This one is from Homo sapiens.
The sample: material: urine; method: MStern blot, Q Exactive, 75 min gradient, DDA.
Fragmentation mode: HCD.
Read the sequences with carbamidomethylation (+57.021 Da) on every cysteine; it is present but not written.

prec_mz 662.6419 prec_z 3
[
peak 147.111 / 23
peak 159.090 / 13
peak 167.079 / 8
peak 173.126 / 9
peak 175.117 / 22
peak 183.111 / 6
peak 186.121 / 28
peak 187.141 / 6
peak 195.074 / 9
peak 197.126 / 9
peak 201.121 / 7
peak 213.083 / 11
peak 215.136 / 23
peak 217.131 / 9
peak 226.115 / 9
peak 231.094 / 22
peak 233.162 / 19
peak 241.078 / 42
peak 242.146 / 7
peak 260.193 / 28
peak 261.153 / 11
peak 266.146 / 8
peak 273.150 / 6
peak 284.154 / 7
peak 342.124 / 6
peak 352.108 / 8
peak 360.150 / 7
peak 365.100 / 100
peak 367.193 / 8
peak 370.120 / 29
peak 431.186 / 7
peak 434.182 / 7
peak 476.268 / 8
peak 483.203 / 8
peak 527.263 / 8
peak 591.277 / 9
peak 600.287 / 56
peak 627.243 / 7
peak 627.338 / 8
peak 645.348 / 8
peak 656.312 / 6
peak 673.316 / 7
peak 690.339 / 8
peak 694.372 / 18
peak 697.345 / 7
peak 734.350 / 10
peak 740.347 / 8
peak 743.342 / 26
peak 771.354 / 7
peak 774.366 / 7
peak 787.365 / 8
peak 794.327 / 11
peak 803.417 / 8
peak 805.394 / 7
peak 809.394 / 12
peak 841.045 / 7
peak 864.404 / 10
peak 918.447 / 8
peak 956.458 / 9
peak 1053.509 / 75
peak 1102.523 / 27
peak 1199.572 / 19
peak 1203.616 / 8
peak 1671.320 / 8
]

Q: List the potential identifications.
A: EEELCSGKPFDAFTDLK [near certain, 99%]

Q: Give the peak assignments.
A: y1+ (147.111), y2+ (260.193), y4+ (476.268), y6+ (694.372), y7+ (809.394), y8+ (956.458), y9+ (1053.509), y9++ (527.263), y13++ (743.342), y15++ (864.404), y13-H2O++ (734.350), b2-H2O+ (241.078), b3-H2O+ (370.120), b4-H2O+ (483.203), a2+ (231.094), internal SGK (273.150), internal PFD (360.150), internal PFDA (431.186)